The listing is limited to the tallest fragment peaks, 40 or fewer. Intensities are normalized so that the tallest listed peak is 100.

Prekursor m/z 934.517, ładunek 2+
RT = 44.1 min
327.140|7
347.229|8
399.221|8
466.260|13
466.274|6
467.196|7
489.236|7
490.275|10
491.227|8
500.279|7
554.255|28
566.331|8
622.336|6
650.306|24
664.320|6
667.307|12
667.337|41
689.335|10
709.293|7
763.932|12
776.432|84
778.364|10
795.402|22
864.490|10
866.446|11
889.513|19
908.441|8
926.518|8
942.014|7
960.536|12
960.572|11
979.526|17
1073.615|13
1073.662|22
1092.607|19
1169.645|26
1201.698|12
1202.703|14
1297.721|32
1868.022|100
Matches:
1. IDGGPNLQLAIPNVTFAK (very likely)
Theoretical neutral mass: 1867.0203 Da | Intensity explained: 63% | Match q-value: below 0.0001 | Observed mass: 1867.019 Da | Order not shown by the fragments: I1-N6, P12-V14, T15-K18
Labelled peaks: 466.260 -> y4; 554.255 -> b6; 566.331 -> internal PNLQL; 650.306 -> b7-NH3; 667.337 -> b7; 776.432 -> y7; 778.364 -> b8-NH3; 795.402 -> b8; 889.513 -> y8; 960.536 -> y9; 979.526 -> b10; 1073.615 -> y10; 1092.607 -> b11; 1201.698 -> y11; 1202.703 -> y11 13C; 1868.022 -> precursor

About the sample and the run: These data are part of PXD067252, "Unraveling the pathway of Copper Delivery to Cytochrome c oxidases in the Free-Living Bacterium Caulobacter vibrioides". This one is from Caulobacter vibrioides NA1000. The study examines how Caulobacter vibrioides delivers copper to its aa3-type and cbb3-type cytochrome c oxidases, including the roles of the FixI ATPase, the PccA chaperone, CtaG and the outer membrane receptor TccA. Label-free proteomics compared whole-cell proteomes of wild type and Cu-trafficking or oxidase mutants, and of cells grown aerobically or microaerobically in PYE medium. Sample details: strain: NA1000; material: whole cells. Protein cleavage by trypsin. Instrument | timsTOF Pro.